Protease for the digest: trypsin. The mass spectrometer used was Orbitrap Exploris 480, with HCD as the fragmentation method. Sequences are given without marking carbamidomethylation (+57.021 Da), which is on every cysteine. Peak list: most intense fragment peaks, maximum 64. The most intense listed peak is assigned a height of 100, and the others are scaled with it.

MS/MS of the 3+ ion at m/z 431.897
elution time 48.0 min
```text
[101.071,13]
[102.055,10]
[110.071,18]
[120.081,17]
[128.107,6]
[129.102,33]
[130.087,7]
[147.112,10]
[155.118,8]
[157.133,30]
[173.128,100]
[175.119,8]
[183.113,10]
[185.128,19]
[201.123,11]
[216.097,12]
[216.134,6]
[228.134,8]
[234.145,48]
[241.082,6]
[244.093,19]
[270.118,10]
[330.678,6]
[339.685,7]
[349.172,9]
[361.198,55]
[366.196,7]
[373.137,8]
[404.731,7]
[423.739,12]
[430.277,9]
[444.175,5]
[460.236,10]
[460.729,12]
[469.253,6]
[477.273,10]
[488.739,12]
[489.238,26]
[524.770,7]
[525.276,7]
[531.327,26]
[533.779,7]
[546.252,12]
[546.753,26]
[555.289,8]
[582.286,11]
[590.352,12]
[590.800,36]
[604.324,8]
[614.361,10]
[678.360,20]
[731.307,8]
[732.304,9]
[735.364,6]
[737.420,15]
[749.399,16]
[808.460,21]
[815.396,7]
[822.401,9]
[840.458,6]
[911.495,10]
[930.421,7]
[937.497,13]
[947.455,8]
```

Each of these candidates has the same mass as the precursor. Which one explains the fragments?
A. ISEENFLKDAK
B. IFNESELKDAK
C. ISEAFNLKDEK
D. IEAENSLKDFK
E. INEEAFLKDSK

INEEAFLKDSK (E).

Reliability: 99%
Fragment assignments: 102.055 [immonium E] | 120.081 [immonium F] | 129.102 [y1-H2O] | 130.087 [y1-NH3] | 147.112 [y1] | 216.134 [y2-H2O] | 228.134 [b2] | 234.145 [y2] | 349.172 [y3] | 373.137 [int(NEE)] | 404.731 [y7²⁺] | 444.175 [int(NEEA)] | 460.236 [y4-NH3] | 469.253 [y8²⁺] | 477.273 [y4] | 524.770 [y9-H2O²⁺] | 525.276 [y9-H2O²⁺ isotope] | 533.779 [y9²⁺] | 582.286 [y10-NH3²⁺] | 590.352 [y5] | 590.800 [y10²⁺] | 737.420 [y6] | 808.460 [y7] | 937.497 [y8]
Apparently also in the isolation window: LAM[Oxidation]TAAIR (2+, m/z 431.74): 175.119 [y1] | 185.128 [b2] | 430.277 [y4] | 531.327 [y5] | 678.360 [y6] | 749.399 [y7]